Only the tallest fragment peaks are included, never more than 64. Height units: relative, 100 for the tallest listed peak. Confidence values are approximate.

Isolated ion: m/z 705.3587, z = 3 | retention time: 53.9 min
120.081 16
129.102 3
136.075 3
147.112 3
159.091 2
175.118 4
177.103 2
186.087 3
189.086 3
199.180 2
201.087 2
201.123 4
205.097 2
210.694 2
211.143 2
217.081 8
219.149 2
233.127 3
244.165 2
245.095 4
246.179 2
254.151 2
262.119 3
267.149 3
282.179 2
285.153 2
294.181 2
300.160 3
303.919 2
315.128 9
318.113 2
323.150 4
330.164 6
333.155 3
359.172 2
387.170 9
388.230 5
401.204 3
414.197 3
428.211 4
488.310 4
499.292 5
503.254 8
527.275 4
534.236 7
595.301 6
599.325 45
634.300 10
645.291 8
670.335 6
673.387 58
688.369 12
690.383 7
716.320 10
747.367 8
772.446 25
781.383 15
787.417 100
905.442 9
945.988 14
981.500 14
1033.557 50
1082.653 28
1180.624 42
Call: SEIAPM(ox)AAFFGGFVGQEIVK (very high)
PTMs: oxidation on M6
Elemental formula: C98H148N22O28S
Calculated monoisotopic mass: 2113.0554 Da
Matched intensity: 44%
Backbone bonds with an ion: 12 of 19
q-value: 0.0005
Measured neutral mass: 2113.054 Da
Residues the ladder does not order: S1-E2, P5-M6, A8-F9, G11-F13, G15-Q16, E17-I18
Peak assignments:
120.081 16 immonium F
129.102 3 y1-H2O
136.075 3 ?
147.112 3 y1
159.091 2 ?
175.118 4 ?
177.103 2 ?
186.087 3 ?
189.086 3 a2
199.180 2 ?
201.087 2 ?
201.123 4 ?
205.097 2 ?
210.694 2 ?
211.143 2 ?
217.081 8 b2
219.149 2 ?
233.127 3 ?
244.165 2 ?
245.095 4 ?
246.179 2 y2
254.151 2 ?
262.119 3 int FGG
267.149 3 ?
282.179 2 int IAP
285.153 2 int VGQ
294.181 2 ?
300.160 3 ?
303.919 2 ?
315.128 9 int GQE
318.113 2 ?
323.150 4 ?
330.164 6 b3
333.155 3 ?
359.172 2 ?
387.170 9 int APM(ox)A
388.230 5 ?
401.204 3 b4
414.197 3 int VGQE
428.211 4 int GQEI
488.310 4 y4
499.292 5 ?
503.254 8 ?
527.275 4 ?
534.236 7 int PM(ox)AAF
595.301 6 ?
599.325 45 ?
634.300 10 ?
645.291 8 b6
670.335 6 ?
673.387 58 y6
688.369 12 ?
690.383 7 ?
716.320 10 b7
747.367 8 ?
772.446 25 y7
781.383 15 ?
787.417 100 ?
905.442 9 ?
945.988 14 ?
981.500 14 ?
1033.557 50 y10
1082.653 28 ?
1180.624 42 y11

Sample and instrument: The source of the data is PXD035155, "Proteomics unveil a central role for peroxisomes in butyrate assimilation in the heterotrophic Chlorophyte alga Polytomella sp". Source species: Polytomella sp. SAG 198.80. Sample details: strain: SAG 198.80; material: cells; medium: HAP medium with acetate (1 gC/L); time: exponential growth phase. enzyme=trypsin. Acquisition instrument: Q Exactive HF.